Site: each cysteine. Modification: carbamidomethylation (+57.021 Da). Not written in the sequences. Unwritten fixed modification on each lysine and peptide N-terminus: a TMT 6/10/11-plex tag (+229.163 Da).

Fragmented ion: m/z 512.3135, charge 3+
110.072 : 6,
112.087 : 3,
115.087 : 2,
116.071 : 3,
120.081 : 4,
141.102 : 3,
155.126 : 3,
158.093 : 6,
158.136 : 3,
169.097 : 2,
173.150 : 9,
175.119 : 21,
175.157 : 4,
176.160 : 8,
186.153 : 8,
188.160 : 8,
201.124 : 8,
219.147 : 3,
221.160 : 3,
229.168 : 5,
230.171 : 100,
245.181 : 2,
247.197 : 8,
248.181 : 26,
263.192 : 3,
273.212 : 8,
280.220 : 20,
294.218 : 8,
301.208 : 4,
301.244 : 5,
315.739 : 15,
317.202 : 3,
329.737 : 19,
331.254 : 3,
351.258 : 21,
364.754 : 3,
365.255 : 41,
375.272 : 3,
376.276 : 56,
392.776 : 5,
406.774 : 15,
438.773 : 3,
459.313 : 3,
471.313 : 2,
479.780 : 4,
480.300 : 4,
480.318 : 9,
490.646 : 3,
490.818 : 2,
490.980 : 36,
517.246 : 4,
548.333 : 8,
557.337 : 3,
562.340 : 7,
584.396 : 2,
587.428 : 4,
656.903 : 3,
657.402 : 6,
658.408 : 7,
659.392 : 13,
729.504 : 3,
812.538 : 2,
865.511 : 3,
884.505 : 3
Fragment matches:
y1 376.276
y3 562.340
y4 659.392
b1 587.428
b1 2+ 294.218
b2 2+ 329.737
b3 729.504
b3 2+ 365.255
b4 2+ 438.773
y7-CH4SO 884.505
b4-CH4SO 812.538
precursor-CH4SO 3+ 490.980
whole tag 230.171
Top hit: KAAM(ox)PADK (confident)
Mods: oxidation on M4 | Intensity explained: 48% | Bond coverage: 6 of 7 | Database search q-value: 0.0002 | Precursor neutral mass: 1533.919 Da | Stretches of unproven order: A6-D7

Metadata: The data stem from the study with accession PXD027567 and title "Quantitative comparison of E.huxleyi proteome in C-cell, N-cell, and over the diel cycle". Organism of origin: Emiliania huxleyi. For digestion, trypsin was used. Fragmentation was carried out by HCD, with Q Exactive HF as the instrument.